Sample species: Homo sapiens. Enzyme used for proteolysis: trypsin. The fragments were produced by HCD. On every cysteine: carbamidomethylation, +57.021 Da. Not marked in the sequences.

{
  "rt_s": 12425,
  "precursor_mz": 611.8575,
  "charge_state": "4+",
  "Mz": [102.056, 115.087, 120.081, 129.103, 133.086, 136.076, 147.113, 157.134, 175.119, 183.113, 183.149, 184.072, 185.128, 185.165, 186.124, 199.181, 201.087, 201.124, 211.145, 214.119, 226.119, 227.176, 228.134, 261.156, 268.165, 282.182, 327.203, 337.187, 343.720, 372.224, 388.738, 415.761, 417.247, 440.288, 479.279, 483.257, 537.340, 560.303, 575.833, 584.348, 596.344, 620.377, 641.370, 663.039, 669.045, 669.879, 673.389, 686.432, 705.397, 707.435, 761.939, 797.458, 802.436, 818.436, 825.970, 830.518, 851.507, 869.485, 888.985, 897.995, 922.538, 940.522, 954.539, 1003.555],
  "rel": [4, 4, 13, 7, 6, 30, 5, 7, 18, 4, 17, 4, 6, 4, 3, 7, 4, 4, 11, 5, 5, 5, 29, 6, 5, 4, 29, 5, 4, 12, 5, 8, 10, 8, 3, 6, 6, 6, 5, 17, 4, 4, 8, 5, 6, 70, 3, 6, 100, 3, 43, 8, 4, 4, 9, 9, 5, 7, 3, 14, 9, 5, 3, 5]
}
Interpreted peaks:
* 102.06 = imm E
* 157.13 = internal-AI-CO
* 175.12 = y1
* 183.15 = internal-LP-CO
* 185.13 = internal-AI
* 186.12 = internal-NV-CO
* 199.18 = internal-LL-CO
* 211.15 = internal-LP
* 214.12 = internal-NV
* 227.18 = internal-LL
* 228.13 = b2
* 268.17 = internal-PLG
* 327.20 = b3
* 343.72 = y5 2+
* 440.29 = b4
* 479.28 = y8 2+
* 483.26 = internal-PLGSGA
* 537.34 = b5
* 575.83 = y10-NH3 2+
* 584.35 = y10 2+
* 641.37 = y11 2+
* 669.05 = y20 3+
* 669.88 = y12 2+
* 686.43 = y5
* 705.40 = y13 2+
* 761.94 = y14 2+
* 797.46 = y15 2+
* 825.97 = y16 2+
* 851.51 = b9
* 869.49 = y17 2+
* 888.99 = y18-H2O 2+
* 898.00 = y18 2+
* 922.54 = b10
* 940.52 = y8-NH3
* 954.54 = y19 2+
Top hit: INVLPLGSGAIAGNPLGVDRELLR
Confidence in the match: 99%
Other possibilities: nothing close
Chemical formula: C108H186N32O32
Calculated monoisotopic mass: 2443.3911 Da
Backbone bonds with an ion: 16 of 23
Protein: Argininosuccinate lyase (ASL, P04424)
Taxon: Homo sapiens
Observed mass: 2443.401 Da